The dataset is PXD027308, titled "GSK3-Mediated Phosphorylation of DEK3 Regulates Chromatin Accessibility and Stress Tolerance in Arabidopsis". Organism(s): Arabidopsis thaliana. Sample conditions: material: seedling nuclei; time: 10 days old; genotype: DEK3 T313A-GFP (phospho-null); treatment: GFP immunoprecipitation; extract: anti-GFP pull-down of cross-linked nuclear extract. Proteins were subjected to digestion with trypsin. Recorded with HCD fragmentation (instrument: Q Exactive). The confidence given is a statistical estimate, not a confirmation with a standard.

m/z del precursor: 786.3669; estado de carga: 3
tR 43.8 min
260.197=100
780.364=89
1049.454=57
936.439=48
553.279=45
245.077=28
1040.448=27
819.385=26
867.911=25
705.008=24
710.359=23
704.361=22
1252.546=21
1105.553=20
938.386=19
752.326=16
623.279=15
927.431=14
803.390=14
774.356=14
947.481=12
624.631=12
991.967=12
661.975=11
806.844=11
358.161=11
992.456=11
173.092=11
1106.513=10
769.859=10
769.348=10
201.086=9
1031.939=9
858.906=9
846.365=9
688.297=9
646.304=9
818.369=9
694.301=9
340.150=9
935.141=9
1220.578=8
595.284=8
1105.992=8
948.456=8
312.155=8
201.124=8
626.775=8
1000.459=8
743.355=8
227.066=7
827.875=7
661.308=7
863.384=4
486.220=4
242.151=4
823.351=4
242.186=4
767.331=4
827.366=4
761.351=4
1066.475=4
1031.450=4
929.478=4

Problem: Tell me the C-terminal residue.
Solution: K, that is, lysine.

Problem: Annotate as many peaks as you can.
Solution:
173.092	internal EA-CO
201.086	internal EA
227.066	b2-H2O
242.151	internal IQ
242.186	y2-H2O
245.077	b2
260.197	y2
340.150	b3-H2O
358.161	b3
486.220	b4
553.279	y11^2+
595.284	a5
623.279	b5
626.775	b11^2+
646.304	y13^2+
704.361	y7
705.008	y20^3+
710.359	y14^2+
743.355	y21^3+
752.326	b6
761.351	b14-NH3^2+
769.859	b14^2+
780.364	parent-H2O^3+
803.390	y16^2+
818.369	b15-H2O^2+
819.385	y8
823.351	b7
827.366	b15^2+
827.875	b15^2+ isotope
858.906	y17-H2O^2+
867.911	y17^2+
927.431	y18-H2O^2+
929.478	y9-H2O
936.439	y18^2+
938.386	b8
947.481	y9
1040.448	b20-H2O^2+
1049.454	b20^2+
1066.475	b9
1105.553	y11
1105.992	b21^2+
1220.578	y12
1252.546	b11

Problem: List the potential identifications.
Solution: EDIQHEADKAN[Deamidated]GTKDGNTGDIK
Confidence: 99%
Lower-ranked matches: n/a